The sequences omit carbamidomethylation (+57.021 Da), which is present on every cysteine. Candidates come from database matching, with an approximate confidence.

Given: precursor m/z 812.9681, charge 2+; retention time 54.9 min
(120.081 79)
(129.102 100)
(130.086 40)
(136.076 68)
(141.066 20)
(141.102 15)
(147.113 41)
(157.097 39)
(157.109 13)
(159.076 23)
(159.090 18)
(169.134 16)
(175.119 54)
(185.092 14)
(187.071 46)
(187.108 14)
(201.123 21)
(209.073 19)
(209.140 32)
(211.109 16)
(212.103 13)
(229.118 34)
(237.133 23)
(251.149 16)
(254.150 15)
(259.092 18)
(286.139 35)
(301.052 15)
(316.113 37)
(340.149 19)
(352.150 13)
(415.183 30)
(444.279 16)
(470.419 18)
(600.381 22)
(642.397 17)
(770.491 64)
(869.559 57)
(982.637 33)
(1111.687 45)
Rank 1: VGEEVEIVGIRPTVK
Confidence: 99%
Other candidates: none
Bond coverage: 10 of 14
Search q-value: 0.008
From protein: Elongation factor Tu (tuf, A0ABX1TV32)
Precursor neutral mass: 1623.922 Da
Order taken from the database: V1-G2, G9-I10, P12-V14
Fragment annotation:
(120.081 79) = ?
(129.102 100) = a2
(130.086 40) = y1-NH3
(136.076 68) = ?
(141.066 20) = ?
(141.102 15) = ?
(147.113 41) = y1
(157.097 39) = b2
(157.109 13) = ?
(159.076 23) = internal-GE-CO
(159.090 18) = ?
(169.134 16) = ?
(175.119 54) = ?
(185.092 14) = ?
(187.071 46) = internal-GE
(187.108 14) = ?
(201.123 21) = internal-TV
(209.073 19) = ?
(209.140 32) = ?
(211.109 16) = internal-EV-H2O
(212.103 13) = ?
(229.118 34) = internal-EV
(237.133 23) = ?
(251.149 16) = ?
(254.150 15) = ?
(259.092 18) = internal-EE
(286.139 35) = b3
(301.052 15) = ?
(316.113 37) = internal-GEE
(340.149 19) = ?
(352.150 13) = ?
(415.183 30) = b4
(444.279 16) = y4
(470.419 18) = ?
(600.381 22) = y5
(642.397 17) = ?
(770.491 64) = y7
(869.559 57) = y8
(982.637 33) = y9
(1111.687 45) = y10

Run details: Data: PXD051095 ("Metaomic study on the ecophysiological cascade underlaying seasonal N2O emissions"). Experimental condition: organism: wastewater treatment plant microbial community; extract: total protein, tryptic peptides. Protein digestion was performed with trypsin. Acquisition details: instrument Q Exactive Plus, fragmentation HCD.